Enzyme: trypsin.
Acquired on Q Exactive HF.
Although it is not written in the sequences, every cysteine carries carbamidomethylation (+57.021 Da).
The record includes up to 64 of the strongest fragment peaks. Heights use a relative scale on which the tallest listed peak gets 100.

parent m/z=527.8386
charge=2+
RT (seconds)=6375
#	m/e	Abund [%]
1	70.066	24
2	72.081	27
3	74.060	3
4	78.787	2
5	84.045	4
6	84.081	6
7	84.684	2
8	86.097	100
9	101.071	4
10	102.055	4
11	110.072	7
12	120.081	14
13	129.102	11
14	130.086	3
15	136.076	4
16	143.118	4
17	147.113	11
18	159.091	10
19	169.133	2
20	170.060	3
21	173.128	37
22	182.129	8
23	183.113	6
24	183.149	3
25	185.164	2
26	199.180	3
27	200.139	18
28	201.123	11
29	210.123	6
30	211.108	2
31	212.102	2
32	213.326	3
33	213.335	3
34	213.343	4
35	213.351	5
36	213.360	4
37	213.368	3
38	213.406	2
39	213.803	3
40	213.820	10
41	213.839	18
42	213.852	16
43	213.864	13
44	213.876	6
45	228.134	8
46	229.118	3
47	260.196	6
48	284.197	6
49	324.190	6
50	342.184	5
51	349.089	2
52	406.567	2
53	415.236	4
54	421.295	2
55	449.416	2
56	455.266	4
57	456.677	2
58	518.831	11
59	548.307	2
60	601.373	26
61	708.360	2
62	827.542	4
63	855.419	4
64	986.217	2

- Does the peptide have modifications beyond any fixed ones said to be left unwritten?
  Nope.

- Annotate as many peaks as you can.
  * 70.07 = imm P
* 72.08 = imm V
* 84.05 = imm Q-NH3
* 84.08 = imm K-NH3
* 86.10 = imm L/I
* 101.07 = a1+
* 129.10 = y1-H2O+
* 130.09 = y1-NH3+
* 147.11 = y1+
* 200.14 = a2+
* 210.12 = b2-H2O+
* 211.11 = b2-NH3+
* 228.13 = b2+
* 260.20 = y2+
* 324.19 = b3-NH3+
* 342.18 = internal LPM
* 455.27 = internal LLPM
* 518.83 = prec-H2O++
* 601.37 = y5+
* 827.54 = y7+

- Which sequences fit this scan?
  QVLLPMLLK
How sure: 0.95

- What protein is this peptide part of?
  Putative cell signaling protein HAM1 (HAM1, J9VVE7), residues 582 to 590.